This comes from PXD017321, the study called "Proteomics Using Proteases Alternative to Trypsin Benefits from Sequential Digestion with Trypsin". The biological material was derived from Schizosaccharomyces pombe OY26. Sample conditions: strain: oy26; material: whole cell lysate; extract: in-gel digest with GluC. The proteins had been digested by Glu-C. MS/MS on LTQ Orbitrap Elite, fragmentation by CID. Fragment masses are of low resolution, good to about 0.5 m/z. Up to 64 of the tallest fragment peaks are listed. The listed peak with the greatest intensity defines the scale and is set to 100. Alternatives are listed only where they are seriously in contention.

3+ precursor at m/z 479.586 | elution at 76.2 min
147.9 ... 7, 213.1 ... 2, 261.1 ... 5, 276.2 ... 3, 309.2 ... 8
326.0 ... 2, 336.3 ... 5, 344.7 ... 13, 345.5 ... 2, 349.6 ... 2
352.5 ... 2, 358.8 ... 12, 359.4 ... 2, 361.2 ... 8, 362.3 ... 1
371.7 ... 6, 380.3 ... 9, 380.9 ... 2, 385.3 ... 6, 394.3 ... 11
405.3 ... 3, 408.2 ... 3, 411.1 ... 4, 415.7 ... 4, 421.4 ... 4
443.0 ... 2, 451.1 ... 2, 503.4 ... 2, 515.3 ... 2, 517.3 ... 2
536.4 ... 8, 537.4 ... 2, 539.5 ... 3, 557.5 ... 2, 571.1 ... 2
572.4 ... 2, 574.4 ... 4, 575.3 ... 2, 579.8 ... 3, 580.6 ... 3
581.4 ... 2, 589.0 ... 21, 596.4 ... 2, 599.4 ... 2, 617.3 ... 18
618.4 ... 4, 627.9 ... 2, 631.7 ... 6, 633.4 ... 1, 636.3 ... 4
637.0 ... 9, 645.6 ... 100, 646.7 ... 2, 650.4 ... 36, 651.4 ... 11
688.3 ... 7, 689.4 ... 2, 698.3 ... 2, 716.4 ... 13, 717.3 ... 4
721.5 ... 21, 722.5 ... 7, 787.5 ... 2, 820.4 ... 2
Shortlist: {"FKEPDVANKFLE": 0.99}
Molecular formula: C67H101N15O20; Monoisotopic mass: 1435.7347 Da; Backbone bonds with an ion: 8 of 11; Protein: La protein homolog (sla1, P87058); Location: 204-215; Species: Schizosaccharomyces pombe; Neutral mass: 1435.736 Da
Peak assignments:
147.9 ... 7 none, 213.1 ... 2 none, 261.1 ... 5 y2, 276.2 ... 3 b2, 309.2 ... 8 b5 2+
326.0 ... 2 none, 336.3 ... 5 none, 344.7 ... 13 none, 345.5 ... 2 none, 349.6 ... 2 none
352.5 ... 2 none, 358.8 ... 12 b6 2+, 359.4 ... 2 none, 361.2 ... 8 y6 2+, 362.3 ... 1 none
371.7 ... 6 none, 380.3 ... 9 none, 380.9 ... 2 none, 385.3 ... 6 none, 394.3 ... 11 b7 2+
405.3 ... 3 b3, 408.2 ... 3 y3, 411.1 ... 4 none, 415.7 ... 4 none, 421.4 ... 4 none
443.0 ... 2 none, 451.1 ... 2 none, 503.4 ... 2 none, 515.3 ... 2 none, 517.3 ... 2 none
536.4 ... 8 y4, 537.4 ... 2 y4 M+1, 539.5 ... 3 none, 557.5 ... 2 none, 571.1 ... 2 none
572.4 ... 2 y10-H2O 2+, 574.4 ... 4 none, 575.3 ... 2 none, 579.8 ... 3 b10-H2O 2+, 580.6 ... 3 none
581.4 ... 2 none, 589.0 ... 21 b10 2+, 596.4 ... 2 none, 599.4 ... 2 none, 617.3 ... 18 b5
618.4 ... 4 b5 M+1, 627.9 ... 2 none, 631.7 ... 6 none, 633.4 ... 1 none, 636.3 ... 4 none
637.0 ... 9 none, 645.6 ... 100 y11 2+ or b11 2+, 646.7 ... 2 none, 650.4 ... 36 y5, 651.4 ... 11 y5 M+1
688.3 ... 7 none, 689.4 ... 2 none, 698.3 ... 2 none, 716.4 ... 13 b6, 717.3 ... 4 b6 M+1
721.5 ... 21 y6, 722.5 ... 7 y6 M+1, 787.5 ... 2 b7, 820.4 ... 2 none